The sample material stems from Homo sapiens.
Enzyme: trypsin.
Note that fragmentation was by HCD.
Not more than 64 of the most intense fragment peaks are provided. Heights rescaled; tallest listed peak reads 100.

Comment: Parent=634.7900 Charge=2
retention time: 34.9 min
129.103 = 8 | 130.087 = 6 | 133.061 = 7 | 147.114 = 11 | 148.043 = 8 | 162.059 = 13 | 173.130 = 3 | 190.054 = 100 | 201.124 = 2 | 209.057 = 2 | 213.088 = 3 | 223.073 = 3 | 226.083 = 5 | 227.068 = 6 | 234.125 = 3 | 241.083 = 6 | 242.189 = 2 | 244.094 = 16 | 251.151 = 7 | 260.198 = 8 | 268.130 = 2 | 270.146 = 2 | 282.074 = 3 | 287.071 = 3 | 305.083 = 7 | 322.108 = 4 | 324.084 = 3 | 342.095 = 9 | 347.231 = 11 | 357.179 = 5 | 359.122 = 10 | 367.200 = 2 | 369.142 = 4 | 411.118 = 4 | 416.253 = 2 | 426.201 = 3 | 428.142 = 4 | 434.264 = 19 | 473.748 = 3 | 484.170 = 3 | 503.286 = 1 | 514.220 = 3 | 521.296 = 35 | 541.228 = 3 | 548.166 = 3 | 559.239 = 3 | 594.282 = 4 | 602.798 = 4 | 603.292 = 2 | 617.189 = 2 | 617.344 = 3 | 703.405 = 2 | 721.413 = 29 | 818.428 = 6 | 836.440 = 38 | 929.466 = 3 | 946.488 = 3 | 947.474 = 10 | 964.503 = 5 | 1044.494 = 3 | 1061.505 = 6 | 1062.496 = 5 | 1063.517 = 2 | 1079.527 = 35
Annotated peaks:
147.114: y1+
260.198: y2+
347.231: y3+
434.264: y4+
521.296: y5+
721.413: y7+
836.440: y8+
964.503: y9+
1079.527: y10+
190.054: b1+
305.083: b2+
548.166: b4+
129.103: y1-H2O+
130.087: y1-NH3+
242.189: y2-H2O+
416.253: y4-H2O+
503.286: y5-H2O+
703.405: y7-H2O+
818.428: y8-H2O+
946.488: y9-H2O+
947.474: y9-NH3+
473.748: y9-H2O++
1062.496: y10-NH3+
241.083: b2-CH4SO+
287.071: b2-H2O+
369.142: b3-CH4SO+
484.170: b4-CH4SO+
617.189: b5-H2O+
162.059: a1+
173.130: internal-SL-CO
201.124: internal-SL
244.094: internal-DQ
359.122: internal-DQD
ID: [Acetyl]-M[Oxidation]DQDSLSSSLK
Certainty: 0.99
Molecular formula: C50H85N13O23S; Mass error: +4.1 ppm; Explained intensity: 77%; Cleavages seen: 9 of 10; Protein's organism: Homo sapiens; Observed mass: 1267.565 Da; Order not shown by the fragments: S5-L6